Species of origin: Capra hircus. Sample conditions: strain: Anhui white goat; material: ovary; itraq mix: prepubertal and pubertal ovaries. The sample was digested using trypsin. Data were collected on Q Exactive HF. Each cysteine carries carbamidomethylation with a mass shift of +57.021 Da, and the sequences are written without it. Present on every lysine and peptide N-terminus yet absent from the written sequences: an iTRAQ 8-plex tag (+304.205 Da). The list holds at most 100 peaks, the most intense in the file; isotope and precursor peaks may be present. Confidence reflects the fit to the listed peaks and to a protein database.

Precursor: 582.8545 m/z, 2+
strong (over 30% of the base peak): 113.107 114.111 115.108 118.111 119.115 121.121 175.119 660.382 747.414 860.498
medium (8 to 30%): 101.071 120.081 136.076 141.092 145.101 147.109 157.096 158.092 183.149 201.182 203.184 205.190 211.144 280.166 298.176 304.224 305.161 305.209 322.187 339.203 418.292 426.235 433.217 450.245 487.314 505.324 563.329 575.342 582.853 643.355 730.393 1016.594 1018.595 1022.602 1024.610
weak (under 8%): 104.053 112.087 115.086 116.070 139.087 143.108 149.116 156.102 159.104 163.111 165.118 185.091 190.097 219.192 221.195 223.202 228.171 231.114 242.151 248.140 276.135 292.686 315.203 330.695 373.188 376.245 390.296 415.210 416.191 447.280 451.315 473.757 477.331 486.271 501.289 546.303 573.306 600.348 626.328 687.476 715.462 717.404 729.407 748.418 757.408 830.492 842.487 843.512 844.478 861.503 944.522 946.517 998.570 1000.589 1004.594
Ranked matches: {"ISPLQFR": "65%", "LSPLQFR": "35%"}
Labelled peaks under the best match:
121.121	reporter ion
119.115	reporter ion
118.111	reporter ion
113.107	reporter ion
114.111	reporter ion
747.414	y6
115.108	reporter ion
660.382	y5
175.119	y1
418.292	b1
339.203	PLQ internal
582.853	prec^2+
505.324	b2
158.092	y1-17
643.355	y5-17
487.314	b2-18
101.071	Q immonium
450.245	y3
305.161	y2-17
322.187	y2
730.393	y6-17
563.329	y4
433.217	y3-17
426.235	SPLQ internal
298.176	SPL internal
280.166	SPL-18 internal
390.296	a1
715.462	b4
843.512	b5
330.695	y5^2+
112.087	R-17 immonium
486.271	PLQF internal
729.407	y6-18
477.331	a2
748.418	y6 isotope
546.303	y4-17